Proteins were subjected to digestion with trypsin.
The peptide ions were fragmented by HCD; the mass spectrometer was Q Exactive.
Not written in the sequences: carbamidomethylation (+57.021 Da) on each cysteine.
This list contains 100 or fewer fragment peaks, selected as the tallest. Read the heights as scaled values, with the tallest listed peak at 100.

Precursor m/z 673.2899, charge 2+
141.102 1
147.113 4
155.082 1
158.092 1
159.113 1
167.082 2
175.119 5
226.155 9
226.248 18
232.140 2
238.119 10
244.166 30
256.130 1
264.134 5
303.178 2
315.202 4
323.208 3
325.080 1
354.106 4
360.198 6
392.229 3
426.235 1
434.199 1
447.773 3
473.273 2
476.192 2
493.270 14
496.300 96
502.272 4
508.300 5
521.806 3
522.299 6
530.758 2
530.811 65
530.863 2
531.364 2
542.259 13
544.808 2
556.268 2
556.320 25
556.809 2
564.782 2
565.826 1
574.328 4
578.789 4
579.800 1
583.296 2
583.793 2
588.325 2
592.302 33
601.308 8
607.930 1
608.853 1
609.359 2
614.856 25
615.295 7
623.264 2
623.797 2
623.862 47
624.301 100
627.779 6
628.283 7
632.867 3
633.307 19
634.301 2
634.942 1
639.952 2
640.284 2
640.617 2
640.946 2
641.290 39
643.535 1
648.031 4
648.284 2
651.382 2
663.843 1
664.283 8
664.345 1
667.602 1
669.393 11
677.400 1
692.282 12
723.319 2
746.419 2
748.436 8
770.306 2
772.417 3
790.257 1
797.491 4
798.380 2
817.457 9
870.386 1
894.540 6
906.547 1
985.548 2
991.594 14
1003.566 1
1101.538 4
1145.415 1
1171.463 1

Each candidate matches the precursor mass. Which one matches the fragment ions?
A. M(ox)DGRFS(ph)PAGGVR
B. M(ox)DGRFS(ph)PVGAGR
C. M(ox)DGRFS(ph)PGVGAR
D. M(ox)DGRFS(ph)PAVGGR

Answer: B, M(ox)DGRFS(ph)PVGAGR.

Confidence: high
What each peak is:
precursor-H3PO4²⁺	624.301
precursor-CH4SO²⁺	641.290
y6	556.320
y10-H3PO4²⁺	493.270
y10²⁺	542.259
b6-H3PO4	692.282
precursor-H2O²⁺	664.283
y4	360.198
y1	175.119
y8-H3PO4	772.417
y7	723.319
b4	476.192
y2	232.140
y3	303.178
b5	623.264
y8	870.386
y1-NH3	158.092
b11	1171.463
b6	790.257